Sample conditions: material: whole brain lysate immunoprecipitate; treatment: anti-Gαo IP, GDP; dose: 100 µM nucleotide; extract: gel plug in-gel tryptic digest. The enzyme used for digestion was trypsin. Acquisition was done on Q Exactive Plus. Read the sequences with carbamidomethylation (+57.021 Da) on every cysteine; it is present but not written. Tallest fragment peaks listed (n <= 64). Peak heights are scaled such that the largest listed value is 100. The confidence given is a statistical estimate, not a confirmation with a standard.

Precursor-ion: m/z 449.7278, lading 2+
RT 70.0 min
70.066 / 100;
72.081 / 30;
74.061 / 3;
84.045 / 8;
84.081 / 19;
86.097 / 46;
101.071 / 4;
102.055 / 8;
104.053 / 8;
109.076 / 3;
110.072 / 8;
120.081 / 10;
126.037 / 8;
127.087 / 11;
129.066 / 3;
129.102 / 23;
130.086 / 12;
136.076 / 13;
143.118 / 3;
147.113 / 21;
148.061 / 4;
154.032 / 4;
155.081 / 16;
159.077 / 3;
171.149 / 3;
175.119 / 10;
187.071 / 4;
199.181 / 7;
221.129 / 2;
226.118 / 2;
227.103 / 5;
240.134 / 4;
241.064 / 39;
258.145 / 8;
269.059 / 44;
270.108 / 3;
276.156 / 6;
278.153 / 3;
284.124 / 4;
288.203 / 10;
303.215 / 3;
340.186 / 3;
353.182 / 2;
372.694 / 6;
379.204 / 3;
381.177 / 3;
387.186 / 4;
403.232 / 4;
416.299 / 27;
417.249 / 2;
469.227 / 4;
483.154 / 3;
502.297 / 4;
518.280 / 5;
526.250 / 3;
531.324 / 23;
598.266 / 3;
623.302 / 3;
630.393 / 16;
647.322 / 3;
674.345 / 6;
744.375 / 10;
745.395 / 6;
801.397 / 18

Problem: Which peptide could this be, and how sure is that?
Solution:
#1 PGPELEEK [0.99]

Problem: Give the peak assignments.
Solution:
147.113	y(1)
276.156	y(2)
518.280	y(4)
647.322	y(5)
744.375	y(6)
372.694	y(6)^2+
801.397	y(7)
155.081	b(2)
381.177	b(4)
623.302	b(6)
129.102	y(1)-18
130.086	y(1)-17
258.145	y(2)-18
387.186	y(3)-18
127.087	a(2)
353.182	a(4)
284.124	int(GPE)
340.186	int(PEL)
469.227	int(PELE)
70.066	imm. P
84.045	imm. E-18
84.081	imm. K-17
86.097	imm. L/I
102.055	imm. E

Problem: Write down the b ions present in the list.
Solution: b2, b4 and b6.

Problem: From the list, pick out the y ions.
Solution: y1, y2, y4, y5, y6 and y7.

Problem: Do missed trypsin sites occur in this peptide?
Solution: Count: 0.

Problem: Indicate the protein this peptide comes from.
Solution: SRC kinase signaling inhibitor 1 (Srcin1, Q9QWI6), residues 822 to 829.